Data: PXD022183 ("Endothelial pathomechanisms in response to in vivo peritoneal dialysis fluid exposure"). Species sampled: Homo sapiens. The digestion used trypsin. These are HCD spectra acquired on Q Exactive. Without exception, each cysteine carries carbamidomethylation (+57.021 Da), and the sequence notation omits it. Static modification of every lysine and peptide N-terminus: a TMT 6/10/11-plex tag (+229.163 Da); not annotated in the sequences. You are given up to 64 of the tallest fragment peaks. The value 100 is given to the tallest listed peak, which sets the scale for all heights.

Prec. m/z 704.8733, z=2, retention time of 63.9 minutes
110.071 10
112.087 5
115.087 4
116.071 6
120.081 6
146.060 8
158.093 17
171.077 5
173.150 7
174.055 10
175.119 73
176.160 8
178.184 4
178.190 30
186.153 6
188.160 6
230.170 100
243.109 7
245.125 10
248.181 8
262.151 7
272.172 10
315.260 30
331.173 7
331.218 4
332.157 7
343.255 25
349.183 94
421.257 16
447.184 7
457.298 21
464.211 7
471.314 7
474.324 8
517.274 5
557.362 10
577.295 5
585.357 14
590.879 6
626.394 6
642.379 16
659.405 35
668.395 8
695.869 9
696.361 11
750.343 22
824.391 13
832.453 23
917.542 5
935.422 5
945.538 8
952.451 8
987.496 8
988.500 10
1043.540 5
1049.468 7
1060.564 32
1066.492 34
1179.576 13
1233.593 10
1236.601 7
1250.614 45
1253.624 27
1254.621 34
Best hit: INQGW[Trp->Kynurenin]LDSSR
Estimated probability: 90%
PTMs: oxidation to kynurenine on W5
Chemical formula: C57[13C]4H98N17[15N]O20
Calculated monoisotopic mass: 1407.7309 Da
Mass error: +0.8 ppm
Share of listed intensity explained: 63%
Backbone bonds with an ion: 9 of 9
Organism: Homo sapiens
Neutral mass: 1407.732 Da
Order taken from the database: none
Annotation: 112.087 is Imm-R-NH3; 158.093 is y1-NH3; 175.119 is y1; 230.170 is intact tag; 243.109 is internal NQ; 245.125 is y2-NH3; 262.151 is y2; 315.260 is a1; 331.173 is y3-H2O; 332.157 is y3-NH3; 343.255 is b1; 349.183 is y3; 447.184 is y4-NH3; 457.298 is b2; 464.211 is y4; 557.362 is a3; 577.295 is y5; 585.357 is b3; 642.379 is b4; 695.869 is prec-H2O++; 696.361 is prec-NH3++; 750.343 is y6-NH3; 824.391 is y7; 832.453 is b5; 917.542 is a6; 935.422 is y8-NH3; 945.538 is b6; 952.451 is y8; 1043.540 is b7-NH3; 1049.468 is y9-NH3; 1060.564 is b7; 1066.492 is y9